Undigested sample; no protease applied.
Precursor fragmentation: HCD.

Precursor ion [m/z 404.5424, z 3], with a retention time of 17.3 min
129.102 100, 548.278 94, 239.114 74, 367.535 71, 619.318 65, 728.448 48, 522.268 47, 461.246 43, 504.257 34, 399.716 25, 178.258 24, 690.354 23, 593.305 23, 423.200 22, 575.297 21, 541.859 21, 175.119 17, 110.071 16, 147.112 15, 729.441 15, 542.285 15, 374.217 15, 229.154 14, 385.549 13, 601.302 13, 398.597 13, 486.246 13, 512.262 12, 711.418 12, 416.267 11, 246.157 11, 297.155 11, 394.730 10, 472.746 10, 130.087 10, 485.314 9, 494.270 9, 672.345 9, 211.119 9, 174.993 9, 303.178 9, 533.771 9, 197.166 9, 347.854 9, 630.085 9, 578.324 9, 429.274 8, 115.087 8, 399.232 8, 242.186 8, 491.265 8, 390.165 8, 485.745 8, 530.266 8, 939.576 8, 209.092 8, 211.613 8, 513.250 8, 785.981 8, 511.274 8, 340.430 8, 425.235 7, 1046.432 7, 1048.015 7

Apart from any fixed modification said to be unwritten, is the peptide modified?
No, there is none to report.

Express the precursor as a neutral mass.
In daltons, 1210.605, from (m/z − 1.00728) × 3.

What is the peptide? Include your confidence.
HTPSVAASSQAR
Reliability: high

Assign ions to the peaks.
548.278 -> y5, 239.114 -> b2, 619.318 -> y6, 522.268 -> b5, 461.246 -> y4, 504.257 -> b5-H2O, 690.354 -> y7, 593.305 -> b6, 423.200 -> b4, 575.297 -> b6-H2O, 175.119 -> y1, 110.071 -> immonium H, 374.217 -> y3, 601.302 -> y6-H2O, 246.157 -> y2, 297.155 -> b6^2, 494.270 -> a5, 672.345 -> y7-H2O, 211.119 -> a2, 530.266 -> y5-H2O

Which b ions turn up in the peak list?
b2, b4, b5 and b6.